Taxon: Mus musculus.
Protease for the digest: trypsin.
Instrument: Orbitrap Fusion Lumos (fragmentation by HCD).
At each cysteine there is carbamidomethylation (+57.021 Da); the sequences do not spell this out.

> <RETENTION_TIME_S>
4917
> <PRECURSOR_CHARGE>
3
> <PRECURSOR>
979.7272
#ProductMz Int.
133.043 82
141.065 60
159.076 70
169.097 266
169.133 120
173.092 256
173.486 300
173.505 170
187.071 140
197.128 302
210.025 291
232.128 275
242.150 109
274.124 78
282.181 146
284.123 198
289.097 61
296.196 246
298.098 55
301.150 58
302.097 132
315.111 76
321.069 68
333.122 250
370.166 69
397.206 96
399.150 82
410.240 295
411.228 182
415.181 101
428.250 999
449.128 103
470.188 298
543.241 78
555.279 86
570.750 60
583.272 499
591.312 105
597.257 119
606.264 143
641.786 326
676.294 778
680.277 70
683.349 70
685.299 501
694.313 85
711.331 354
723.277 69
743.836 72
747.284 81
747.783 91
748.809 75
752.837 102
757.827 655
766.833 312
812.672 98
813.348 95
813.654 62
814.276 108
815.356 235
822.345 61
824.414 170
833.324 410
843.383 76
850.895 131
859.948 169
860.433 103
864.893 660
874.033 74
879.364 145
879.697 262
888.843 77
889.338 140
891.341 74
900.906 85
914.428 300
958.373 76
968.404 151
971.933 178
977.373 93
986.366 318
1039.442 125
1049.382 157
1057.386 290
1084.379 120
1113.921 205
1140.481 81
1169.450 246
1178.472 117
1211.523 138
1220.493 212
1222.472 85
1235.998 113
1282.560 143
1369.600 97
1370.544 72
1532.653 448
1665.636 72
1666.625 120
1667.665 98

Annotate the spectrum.
b6	583.272
y14^2	833.324
b7	711.331
y8	986.366
b5	470.188
PALQ internal	410.240
y17^2	1057.386
y22^3+i	879.697
y2	173.092
y3	333.122
y19-NH3^2	1169.450
y10	1220.493
y18^2	1113.921
DPA internal	284.123
b8	824.414
PAL internal	282.181
y22^3	879.364
b2	187.071
y15-NH3^2+i	889.338
b3	302.097
y14+i	1666.625
PVCCHC internal	814.276
CCQ internal	449.128
b12	1369.600
DPAL internal	397.206
y16^2	977.373
a6	555.279
b7-NH3	694.313
b4	399.150
immonium C(cam)	133.043
y15-NH3^2	888.843
y3-H2O	315.111
y14	1665.636
a2	159.076
PSCTPH internal	680.277

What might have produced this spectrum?
1. GEDPALQICCQPSCTPHPVCCHCPG (confidence 0.99)